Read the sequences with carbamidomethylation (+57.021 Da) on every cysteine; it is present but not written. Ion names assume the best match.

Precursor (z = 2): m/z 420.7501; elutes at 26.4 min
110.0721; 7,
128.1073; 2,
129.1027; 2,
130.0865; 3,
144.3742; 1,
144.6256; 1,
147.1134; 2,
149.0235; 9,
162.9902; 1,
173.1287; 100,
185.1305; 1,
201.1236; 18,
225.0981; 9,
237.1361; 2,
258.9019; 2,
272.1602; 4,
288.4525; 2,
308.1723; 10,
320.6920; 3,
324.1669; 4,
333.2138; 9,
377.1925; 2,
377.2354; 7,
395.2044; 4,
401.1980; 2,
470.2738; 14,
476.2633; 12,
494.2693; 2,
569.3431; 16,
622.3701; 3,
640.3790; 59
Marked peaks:
147.1134,y1 +K
333.2138,y3 +SV
470.2738,y4 +H
569.3431,y5 +V
640.3790,y6 +A
320.6920,y6^2
377.2354,y7^2 +L
201.1236,b2 +SL
272.1602,b3 +A
129.1027,y1-18
130.0865,y1-17
622.3701,y6-18
173.1287,a2
185.1305,int. LA
225.0981,int. HS
237.1361,int. VH
308.1723,int. AVH
324.1669,int. VHS
395.2044,int. AVHS
110.0721,imm(H)
Top hit: SLAVHSVK
Confidence: secure, 99%
Formula: C37H65N11O11; Monoisotopic mass: 839.4865 Da; Mass error: -1.0 ppm; Explained intensity: 88%; Protein match: Putative methyltransferase NSUN7 (NSUN7, Q8NE18); Location: 280-287; Precursor neutral mass: 839.486 Da

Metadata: The sample was obtained from Homo sapiens. The digest was prepared with trypsin. These are HCD spectra.